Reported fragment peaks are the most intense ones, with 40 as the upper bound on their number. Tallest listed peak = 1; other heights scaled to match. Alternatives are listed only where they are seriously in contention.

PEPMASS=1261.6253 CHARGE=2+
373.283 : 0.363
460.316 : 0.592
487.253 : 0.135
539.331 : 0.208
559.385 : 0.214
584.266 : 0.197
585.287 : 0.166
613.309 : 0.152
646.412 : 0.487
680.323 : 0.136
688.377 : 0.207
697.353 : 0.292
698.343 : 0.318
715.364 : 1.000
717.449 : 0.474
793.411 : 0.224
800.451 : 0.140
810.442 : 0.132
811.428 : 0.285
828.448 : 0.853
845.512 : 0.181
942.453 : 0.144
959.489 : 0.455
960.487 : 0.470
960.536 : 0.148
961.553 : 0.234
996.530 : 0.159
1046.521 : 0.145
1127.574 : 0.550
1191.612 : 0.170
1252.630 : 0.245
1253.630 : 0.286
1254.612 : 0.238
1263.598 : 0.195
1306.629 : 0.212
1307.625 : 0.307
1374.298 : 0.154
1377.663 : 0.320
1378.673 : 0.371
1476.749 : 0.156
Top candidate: SNALTDLIMSVADC[Carbamidomethyl]ADQASVSLLK, 0.99
Calculated monoisotopic mass: 2521.2404 Da | Backbone bonds with an ion: 15 of 23 | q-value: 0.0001
Annotation: y(3) at 373.283, y(4) at 460.316, y(5) at 559.385, y(6) at 646.412, y(7) at 717.449, y(8) at 845.512, y(9) at 960.536, y(11) at 1191.612, y(12) at 1306.629, y(13) at 1377.663, y(14) at 1476.749, b(5) at 487.253, b(7) at 715.364, b(8) at 828.448, b(9) at 959.489, b(10) at 1046.521, y(13)-H2O 2+ at 680.323, b(6)-H2O at 584.266, b(7)-H2O at 697.353, b(7)-NH3 at 698.343, b(8)-H2O at 810.442, b(8)-NH3 at 811.428, b(9)-NH3 at 942.453, b(11)-H2O at 1127.574, a(8) at 800.451, prec-H2O 2+ at 1252.630, b(9) 13C at 960.487, y(12) 13C at 1307.625, y(13) 13C at 1378.673

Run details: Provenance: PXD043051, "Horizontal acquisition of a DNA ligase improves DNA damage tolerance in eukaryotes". Sample species: Adineta vaga. The proteins underwent trypsin digestion. Spectra were acquired on timsTOF Pro.